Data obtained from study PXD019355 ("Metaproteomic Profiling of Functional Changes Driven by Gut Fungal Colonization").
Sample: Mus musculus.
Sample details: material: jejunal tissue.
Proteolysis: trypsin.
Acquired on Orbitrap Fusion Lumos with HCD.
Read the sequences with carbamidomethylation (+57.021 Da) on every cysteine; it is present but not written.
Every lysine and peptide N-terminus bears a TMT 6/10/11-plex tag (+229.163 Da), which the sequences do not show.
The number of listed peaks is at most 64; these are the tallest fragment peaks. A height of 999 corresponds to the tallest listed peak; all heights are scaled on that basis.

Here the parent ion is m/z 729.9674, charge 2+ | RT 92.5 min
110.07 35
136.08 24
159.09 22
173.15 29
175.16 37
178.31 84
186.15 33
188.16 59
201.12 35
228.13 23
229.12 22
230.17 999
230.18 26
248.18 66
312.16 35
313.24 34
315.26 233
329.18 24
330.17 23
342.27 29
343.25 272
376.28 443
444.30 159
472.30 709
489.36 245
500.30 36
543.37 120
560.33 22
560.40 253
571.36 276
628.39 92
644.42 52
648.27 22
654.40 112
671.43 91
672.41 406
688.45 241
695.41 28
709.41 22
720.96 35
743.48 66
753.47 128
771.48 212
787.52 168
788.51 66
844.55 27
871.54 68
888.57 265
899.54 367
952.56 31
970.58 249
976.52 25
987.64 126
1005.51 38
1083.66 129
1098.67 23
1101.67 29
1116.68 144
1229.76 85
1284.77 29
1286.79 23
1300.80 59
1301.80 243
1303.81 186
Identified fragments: 376.28: y(1), 489.36: y(2), 560.40: y(3), 688.45: y(4), 787.52: y(5), 888.57: y(6), 987.64: y(7), 1116.68: y(8), 343.25: b(1), 472.30: b(2), 571.36: b(3), 672.41: b(4), 771.48: b(5), 899.54: b(6), 970.58: b(7), 1083.66: b(8), 671.43: y(4)-NH3, 871.54: y(6)-NH3, 1098.67: y(8)-H2O, 654.40: b(4)-H2O, 753.47: b(5)-H2O, 952.56: b(7)-H2O, 315.26: a(1), 444.30: a(2), 543.37: a(3), 644.42: a(4), 743.48: a(5), 720.96: parent-H2O++, 201.12: int. VT, 228.13: int. VQ, 229.12: int. EV, 312.16: int. EVT-H2O, 329.18: int. TVQ, 330.17: int. EVT, 230.17: intact tag
Proposed peptides:
1. LEVTVQALK	confident
Mods: only the fixed ones; Mass error: -1.4 ppm; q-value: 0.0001; Species: Mus musculus; Neutral mass: 1457.920 Da; Order not fixed by the main ion series: none